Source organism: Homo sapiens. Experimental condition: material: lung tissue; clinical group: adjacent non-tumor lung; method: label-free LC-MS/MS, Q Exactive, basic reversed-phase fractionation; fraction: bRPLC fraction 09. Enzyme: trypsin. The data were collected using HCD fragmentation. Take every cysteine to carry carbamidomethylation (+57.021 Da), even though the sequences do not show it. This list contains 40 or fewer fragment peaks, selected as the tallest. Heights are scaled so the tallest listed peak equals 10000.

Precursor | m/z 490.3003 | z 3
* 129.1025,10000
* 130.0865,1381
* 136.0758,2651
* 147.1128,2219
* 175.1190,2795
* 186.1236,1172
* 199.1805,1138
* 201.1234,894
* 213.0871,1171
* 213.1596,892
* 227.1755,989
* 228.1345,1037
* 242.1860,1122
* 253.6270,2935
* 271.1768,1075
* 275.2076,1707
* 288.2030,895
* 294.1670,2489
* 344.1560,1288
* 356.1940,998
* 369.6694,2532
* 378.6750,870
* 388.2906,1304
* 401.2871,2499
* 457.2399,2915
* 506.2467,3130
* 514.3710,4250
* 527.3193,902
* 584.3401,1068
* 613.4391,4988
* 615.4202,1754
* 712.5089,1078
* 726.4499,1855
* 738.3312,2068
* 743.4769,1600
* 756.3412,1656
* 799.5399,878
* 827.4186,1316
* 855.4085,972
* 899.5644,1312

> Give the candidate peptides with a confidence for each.
* [+43.0058]-GKDLIGVQNLLKK	99%

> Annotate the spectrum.
129.1025 is y1-18, 130.0865 is y1-17, 147.1128 is y1, 275.2076 is y2, 344.1560 is b3, 356.1940 is internal QNL, 388.2906 is y3, 457.2399 is b4, 615.4202 is y5, 726.4499 is y6-17, 743.4769 is y6, 899.5644 is y8
Apparently also in the isolation window: RHPDYSVVLLLR, 3+, precursor 489.95. Ions: 175.1190 is y1, 288.2030 is y2, 294.1670 is b2, 401.2871 is y3, 506.2467 is b4, 514.3710 is y4, 613.4391 is y5, 712.5089 is y6, 756.3412 is b6, 799.5399 is y7, 855.4085 is b7